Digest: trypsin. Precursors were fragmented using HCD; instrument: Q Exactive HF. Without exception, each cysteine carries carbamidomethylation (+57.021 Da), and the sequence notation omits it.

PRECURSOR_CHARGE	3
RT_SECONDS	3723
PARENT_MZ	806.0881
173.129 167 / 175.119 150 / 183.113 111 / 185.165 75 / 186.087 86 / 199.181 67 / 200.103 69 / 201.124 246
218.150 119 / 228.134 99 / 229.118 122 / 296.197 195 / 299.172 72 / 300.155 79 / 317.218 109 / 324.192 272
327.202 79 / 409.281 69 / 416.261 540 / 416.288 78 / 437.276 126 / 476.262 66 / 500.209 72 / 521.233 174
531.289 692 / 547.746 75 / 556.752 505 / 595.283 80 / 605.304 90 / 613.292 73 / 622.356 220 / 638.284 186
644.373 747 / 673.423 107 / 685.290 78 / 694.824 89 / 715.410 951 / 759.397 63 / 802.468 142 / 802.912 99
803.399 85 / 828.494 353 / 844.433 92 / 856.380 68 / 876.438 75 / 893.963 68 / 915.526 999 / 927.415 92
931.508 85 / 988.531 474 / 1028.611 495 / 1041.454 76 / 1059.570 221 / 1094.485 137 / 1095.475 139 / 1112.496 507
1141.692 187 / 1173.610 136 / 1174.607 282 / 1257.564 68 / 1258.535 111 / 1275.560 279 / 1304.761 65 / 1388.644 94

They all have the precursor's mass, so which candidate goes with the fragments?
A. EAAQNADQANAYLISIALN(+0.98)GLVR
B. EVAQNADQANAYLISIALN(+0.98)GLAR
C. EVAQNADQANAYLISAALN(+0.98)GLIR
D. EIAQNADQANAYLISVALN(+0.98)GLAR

The answer is B.

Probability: 0.99
Fragment assignments: 175.12 y1 | 416.26 y4 | 531.29 y5 | 644.37 y6 | 715.41 y7 | 828.49 y8 | 915.53 y9 | 1028.61 y10 | 1141.69 y11 | 1304.76 y12 | 229.12 b2 | 300.16 b3 | 613.29 b6 | 856.38 b8 | 927.42 b9 | 1041.45 b10 | 1112.50 b11 | 1275.56 b12 | 1388.64 b13 | 893.96 y17-NH3++ | 595.28 b6-H2O | 1094.49 b11-H2O | 1095.48 b11-NH3 | 1258.54 b12-NH3 | 201.12 a2 | 186.09 internal NA | 200.10 internal AQ | 299.17 internal VAQ